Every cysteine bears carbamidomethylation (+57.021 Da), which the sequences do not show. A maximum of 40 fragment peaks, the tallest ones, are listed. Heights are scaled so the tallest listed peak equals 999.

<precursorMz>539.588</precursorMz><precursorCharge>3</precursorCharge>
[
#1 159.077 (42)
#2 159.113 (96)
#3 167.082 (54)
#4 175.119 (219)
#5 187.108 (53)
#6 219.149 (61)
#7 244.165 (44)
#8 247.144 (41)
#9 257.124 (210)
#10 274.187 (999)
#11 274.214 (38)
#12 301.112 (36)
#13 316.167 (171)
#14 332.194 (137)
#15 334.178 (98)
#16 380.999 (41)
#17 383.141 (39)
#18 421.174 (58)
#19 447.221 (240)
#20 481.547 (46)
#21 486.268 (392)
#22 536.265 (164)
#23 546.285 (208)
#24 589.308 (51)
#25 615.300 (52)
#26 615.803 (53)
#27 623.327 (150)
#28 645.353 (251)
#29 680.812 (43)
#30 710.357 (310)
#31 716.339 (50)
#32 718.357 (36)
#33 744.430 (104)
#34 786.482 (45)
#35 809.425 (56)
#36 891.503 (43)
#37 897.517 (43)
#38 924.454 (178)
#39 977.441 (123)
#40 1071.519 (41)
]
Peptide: GAQMGTFDVSHPDVR, near certain, 99%
Mods: none
Elemental formula: C68H105N21O23S
Calculated mass: 1615.7413 Da
Explained intensity: 60%
Cleavages seen: 10 of 14
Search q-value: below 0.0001
From protein: Vitamin B12-dependent ribonucleotide reductase (nrdJa, Q9HT76)
Taxon: Pseudomonas aeruginosa
Labelled peaks: 159.08 GT internal, 159.11 VS-CO internal, 175.12 y1, 187.11 VS internal, 257.12 b3, 274.19 y2, 421.17 GTFD internal, 486.27 y4, 536.27 y9++, 615.30 y11++, 615.80 y11++ isotope, 623.33 y5, 710.36 y6, 809.43 y7, 924.45 y8, 1071.52 y9

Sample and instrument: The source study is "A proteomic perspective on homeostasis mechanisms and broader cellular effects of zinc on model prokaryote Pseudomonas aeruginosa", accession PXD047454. Sampled organism(s): Pseudomonas aeruginosa PAO1. Digestion: trypsin. Note that the instrument was Q Exactive.